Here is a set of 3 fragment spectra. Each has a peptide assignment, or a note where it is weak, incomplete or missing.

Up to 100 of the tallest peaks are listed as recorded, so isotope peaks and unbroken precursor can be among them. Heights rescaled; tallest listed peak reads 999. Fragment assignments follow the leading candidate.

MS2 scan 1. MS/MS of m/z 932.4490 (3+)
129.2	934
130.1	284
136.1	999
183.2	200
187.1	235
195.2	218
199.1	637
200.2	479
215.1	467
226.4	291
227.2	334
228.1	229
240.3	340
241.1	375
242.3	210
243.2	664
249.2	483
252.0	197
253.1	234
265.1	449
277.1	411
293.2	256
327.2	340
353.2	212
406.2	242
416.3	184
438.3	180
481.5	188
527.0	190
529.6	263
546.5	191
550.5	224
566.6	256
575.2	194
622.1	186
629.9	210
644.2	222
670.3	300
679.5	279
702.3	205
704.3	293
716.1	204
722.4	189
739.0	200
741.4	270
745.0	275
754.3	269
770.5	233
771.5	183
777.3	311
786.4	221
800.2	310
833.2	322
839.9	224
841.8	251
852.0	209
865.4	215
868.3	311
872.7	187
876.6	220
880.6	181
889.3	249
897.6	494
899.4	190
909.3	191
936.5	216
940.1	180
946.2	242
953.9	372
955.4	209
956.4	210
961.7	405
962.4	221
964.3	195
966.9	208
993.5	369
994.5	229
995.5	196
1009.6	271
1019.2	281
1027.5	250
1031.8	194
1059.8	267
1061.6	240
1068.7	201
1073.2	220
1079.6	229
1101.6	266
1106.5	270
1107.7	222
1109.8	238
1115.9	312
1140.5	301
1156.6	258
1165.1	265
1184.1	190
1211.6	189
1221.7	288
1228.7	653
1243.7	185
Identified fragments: none made
Matches: not identified

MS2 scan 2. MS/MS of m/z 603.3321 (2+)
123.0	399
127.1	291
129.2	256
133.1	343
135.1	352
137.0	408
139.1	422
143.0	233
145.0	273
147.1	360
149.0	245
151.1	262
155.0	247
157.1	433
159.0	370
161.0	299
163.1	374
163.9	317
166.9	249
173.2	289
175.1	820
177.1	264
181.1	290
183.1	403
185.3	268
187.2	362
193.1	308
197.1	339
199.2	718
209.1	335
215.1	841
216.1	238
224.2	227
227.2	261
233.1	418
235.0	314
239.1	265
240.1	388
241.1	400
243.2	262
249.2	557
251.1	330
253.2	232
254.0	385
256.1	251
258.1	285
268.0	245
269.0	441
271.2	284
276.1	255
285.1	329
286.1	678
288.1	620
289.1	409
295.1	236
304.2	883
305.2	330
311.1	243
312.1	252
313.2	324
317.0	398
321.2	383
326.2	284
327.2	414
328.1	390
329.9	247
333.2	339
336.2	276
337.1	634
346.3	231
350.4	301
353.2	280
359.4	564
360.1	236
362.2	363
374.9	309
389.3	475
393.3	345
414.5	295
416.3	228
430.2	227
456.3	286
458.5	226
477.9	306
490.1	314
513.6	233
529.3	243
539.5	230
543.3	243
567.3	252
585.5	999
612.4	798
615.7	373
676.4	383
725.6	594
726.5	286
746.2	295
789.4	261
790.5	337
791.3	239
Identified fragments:
175.1 → y1 +R
304.2 → y2 +E
790.5 → y6
159.0 → b2 +AS
416.3 → b5 +SGL
529.3 → b6 +L
789.4 → b8 +YP
Matches: {"ASSGLLYPLER": 0.50, "RQM[+15.9949]QRTITR": 0.10, "anything else": 0.40}

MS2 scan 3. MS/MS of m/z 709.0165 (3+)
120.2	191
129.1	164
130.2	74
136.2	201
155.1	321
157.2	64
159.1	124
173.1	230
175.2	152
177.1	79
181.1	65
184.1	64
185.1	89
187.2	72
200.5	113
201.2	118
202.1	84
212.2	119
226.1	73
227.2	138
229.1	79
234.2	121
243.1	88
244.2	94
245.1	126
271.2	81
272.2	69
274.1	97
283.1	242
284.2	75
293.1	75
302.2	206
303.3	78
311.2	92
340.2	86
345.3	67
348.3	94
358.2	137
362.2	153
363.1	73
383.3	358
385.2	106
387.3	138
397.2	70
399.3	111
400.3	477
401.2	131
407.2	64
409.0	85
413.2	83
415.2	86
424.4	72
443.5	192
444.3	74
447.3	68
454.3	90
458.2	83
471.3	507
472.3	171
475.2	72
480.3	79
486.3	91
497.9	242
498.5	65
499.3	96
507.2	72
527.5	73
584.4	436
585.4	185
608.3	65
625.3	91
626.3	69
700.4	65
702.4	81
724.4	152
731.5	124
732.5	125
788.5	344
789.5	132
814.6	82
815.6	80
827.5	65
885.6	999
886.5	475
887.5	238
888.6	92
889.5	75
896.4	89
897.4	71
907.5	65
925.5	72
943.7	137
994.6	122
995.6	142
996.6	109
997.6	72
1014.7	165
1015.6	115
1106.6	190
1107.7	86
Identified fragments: none made
Matches: none found

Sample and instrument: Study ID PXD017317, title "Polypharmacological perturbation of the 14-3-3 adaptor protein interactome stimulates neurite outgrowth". The analysed material came from Rattus norvegicus. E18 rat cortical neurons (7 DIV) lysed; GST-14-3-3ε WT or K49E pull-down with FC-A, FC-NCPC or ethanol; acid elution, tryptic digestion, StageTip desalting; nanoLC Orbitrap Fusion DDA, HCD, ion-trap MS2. Proteins were proteolysed with trypsin. Run on Orbitrap Fusion. Fragment tolerance: 0.5 m/z.